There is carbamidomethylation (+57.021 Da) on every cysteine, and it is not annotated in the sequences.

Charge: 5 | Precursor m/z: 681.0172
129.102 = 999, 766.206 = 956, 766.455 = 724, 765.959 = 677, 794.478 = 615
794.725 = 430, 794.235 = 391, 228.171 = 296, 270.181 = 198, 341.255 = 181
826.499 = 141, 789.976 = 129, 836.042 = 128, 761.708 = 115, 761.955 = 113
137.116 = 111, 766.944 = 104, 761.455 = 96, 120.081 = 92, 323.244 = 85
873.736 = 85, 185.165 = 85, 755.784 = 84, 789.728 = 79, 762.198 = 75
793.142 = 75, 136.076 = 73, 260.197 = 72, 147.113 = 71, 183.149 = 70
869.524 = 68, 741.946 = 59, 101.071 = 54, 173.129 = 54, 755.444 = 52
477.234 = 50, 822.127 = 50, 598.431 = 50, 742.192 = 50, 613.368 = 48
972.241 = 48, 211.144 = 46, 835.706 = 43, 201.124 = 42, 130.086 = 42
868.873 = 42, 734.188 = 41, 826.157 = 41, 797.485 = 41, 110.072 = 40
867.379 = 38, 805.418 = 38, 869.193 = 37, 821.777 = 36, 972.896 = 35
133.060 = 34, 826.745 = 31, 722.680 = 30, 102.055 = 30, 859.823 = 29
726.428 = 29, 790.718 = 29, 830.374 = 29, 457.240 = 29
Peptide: VKLPSGSKKVISSANRAVVGVVAGGGRIDKPILK
Certainty: high
Modifications: none
Chemical formula: C151H270N46O42
Monoisotopic mass: 3400.0406 Da
Matched intensity: 27%
Fragment ions:
- y1-H2O+, 129.102
- y1-NH3+, 130.086
- y1+, 147.113
- b2-NH3+, 211.144
- b2+, 228.171
- y2+, 260.197
- b3-H2O+, 323.244
- b3+, 341.255
- y5+, 598.431
- b22+++, 726.428
- y23+++, 755.444
- y23+++ isotope, 755.784
- y16++, 789.976
- y24+++, 793.142
- b8+, 797.485
- y25+++, 826.157
- y26+++, 868.873

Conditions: Sample source (organism): Homo sapiens. Recorded for this sample: material: cell lysate; method: SILAC, Q Exactive; silac pair: MCF-10A vs MCF-7. Proteolytic enzyme: trypsin. Fragmented using HCD.